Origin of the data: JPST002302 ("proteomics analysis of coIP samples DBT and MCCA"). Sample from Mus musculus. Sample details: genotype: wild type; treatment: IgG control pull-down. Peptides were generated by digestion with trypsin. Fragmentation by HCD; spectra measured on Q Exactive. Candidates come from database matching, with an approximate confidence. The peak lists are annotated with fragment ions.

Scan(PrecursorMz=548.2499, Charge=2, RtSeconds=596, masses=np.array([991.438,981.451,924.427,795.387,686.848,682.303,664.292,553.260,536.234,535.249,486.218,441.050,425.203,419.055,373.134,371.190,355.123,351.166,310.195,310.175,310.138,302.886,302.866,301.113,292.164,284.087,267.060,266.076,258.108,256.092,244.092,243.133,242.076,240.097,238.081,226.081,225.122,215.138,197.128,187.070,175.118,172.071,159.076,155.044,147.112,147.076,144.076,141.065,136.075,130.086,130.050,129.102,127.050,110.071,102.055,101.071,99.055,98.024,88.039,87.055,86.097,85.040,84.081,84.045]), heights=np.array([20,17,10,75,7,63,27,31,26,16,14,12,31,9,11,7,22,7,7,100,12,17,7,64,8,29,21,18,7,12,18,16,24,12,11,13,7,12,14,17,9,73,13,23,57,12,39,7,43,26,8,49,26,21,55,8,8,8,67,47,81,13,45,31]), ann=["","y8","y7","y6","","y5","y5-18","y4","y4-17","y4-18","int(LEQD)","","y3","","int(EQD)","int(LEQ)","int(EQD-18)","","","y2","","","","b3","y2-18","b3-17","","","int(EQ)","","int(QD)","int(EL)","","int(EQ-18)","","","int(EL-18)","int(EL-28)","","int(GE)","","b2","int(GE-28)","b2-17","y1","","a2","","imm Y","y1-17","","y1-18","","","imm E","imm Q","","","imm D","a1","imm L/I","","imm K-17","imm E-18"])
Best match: NGELEQDYK - almost certain
Mods: none
Theoretical neutral mass: 1094.4880 Da
Bond coverage: 8 of 8
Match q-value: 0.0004
Precursor neutral mass: 1094.485 Da